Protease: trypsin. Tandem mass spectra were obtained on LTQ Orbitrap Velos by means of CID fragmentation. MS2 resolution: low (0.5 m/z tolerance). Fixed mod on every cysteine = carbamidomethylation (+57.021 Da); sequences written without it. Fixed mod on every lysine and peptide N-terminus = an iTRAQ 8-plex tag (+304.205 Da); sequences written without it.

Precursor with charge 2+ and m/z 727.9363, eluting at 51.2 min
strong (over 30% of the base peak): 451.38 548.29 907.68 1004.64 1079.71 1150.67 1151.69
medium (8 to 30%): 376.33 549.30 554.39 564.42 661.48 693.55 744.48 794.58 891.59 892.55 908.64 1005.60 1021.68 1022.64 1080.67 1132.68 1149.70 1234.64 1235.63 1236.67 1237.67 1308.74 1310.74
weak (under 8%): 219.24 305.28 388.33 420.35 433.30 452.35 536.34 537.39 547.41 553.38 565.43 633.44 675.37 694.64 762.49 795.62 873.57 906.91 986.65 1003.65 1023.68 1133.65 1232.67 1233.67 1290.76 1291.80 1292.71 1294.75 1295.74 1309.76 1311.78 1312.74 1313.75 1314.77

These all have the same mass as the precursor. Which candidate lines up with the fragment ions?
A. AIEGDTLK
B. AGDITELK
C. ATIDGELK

Selected: B, AGDITELK.

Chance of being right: 0.95
Fragment annotation:
451.38	y1 +K
564.42	y2 +L
693.55	y3 +E
794.58	y4 +T
907.68	y5 +I
1022.64	y6 +D
1079.71	y7 +G
376.33	b1 +A
433.30	b2 +G
548.29	b3 +D
661.48	b4 +I
762.49	b5 +T
891.59	b6 +E
1004.64	b7 +L
547.41	y2-NH3
744.48	b5-H2O
873.57	b6-H2O
986.65	b7-H2O
633.44	a4
452.35	y1 M+1
549.30	b3 M+1
565.43	y2 M+1
795.62	y4 M+1
892.55	b6 M+1
908.64	y5 M+1
1005.60	b7 M+1
1023.68	y6 M+1
1080.67	y7 M+1